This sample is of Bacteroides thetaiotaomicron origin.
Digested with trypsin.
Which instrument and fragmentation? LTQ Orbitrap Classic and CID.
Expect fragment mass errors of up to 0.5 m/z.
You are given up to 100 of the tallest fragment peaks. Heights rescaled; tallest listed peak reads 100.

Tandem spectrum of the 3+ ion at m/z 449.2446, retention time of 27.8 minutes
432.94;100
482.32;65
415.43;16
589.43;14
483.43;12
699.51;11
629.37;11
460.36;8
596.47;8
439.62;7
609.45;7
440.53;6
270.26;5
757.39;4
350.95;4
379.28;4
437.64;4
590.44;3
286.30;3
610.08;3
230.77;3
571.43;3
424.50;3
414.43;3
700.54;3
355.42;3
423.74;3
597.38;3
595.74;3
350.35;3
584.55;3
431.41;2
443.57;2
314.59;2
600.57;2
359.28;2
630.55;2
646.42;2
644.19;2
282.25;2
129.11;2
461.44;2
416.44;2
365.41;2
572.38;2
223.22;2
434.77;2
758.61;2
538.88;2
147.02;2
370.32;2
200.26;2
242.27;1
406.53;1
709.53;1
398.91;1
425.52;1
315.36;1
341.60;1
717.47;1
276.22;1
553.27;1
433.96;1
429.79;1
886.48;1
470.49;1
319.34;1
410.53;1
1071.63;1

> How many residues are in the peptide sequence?
11 amino acid residues.

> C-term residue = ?
K, lysine.

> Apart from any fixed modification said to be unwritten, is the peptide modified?
None to report.

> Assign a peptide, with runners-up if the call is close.
1. RIPDFQEGQKK - 99%

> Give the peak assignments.
460.36  y4
230.77  y4++
589.43  y5 +E
717.47  y6 +Q
359.28  y6++
432.94  y7++ +F
270.26  b2 +RI
482.32  b4 +PD
629.37  b5 +F
757.39  b6 +Q
379.28  b6++
886.48  b7 +E
600.57  b10++ +GQK
571.43  y5-H2O
286.30  y5-H2O++
699.51  y6-H2O
423.74  y7-H2O++
461.44  y4 iso1
483.43  b4 iso1
590.44  y5 iso1
630.55  b5 iso1
700.54  y6-H2O iso1

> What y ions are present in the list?
y4, y5, y6 and y7.

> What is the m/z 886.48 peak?
Identity of m/z 886.48: b7 - the first 7 residues (RIPDFQE), charge 1+.

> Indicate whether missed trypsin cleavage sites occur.
2 missed, following R1 and K10.